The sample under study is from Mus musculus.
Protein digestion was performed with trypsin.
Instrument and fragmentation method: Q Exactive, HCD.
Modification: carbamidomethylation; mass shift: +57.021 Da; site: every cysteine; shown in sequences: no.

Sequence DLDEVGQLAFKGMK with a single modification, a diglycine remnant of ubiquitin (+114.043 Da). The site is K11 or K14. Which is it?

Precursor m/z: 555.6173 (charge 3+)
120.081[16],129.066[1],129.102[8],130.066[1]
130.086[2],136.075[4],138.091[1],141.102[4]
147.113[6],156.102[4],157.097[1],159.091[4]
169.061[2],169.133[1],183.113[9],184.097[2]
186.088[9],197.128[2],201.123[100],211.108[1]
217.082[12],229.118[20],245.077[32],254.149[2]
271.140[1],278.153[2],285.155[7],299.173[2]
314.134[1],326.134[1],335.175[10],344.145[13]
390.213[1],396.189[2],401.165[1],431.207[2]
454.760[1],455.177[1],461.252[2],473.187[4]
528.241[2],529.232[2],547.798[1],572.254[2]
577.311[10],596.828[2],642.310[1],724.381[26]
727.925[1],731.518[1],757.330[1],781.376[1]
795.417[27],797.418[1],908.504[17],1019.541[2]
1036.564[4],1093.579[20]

Checked against y1 at 147.113, y2 at 278.153 and y3 at 335.175: K11 fits, no fit for K14. K11 bears the modification, and the peptide is DLDEVGQLAFK[GG]GMK.

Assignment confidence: confident, 99%
Fragment assignments: y1 (147.113), y2 (278.153), y3 (335.175), y4 (577.311), y5 (724.381), y6 (795.417), y7 (908.504), y8 (1036.564), y9 (1093.579), y10(2+) (596.828), b2 (229.118), b3 (344.145), b4 (473.187), b5 (572.254), b7 (757.330), y1-H2O (129.102), y1-NH3 (130.086), y8-NH3 (1019.541), b2-H2O (211.108), b3-H2O (326.134), b4-H2O (455.177), a2 (201.123), internal-VG (157.097), internal-GQ (186.088), internal-DE-CO (217.082), internal-DE (245.077), internal-VGQ (285.155), internal-GQL (299.173), internal-FK[GG] (390.213), internal-DEVG (401.165), internal-K[GG]GM (431.207), internal-AFK[GG] (461.252), immonium F (120.081)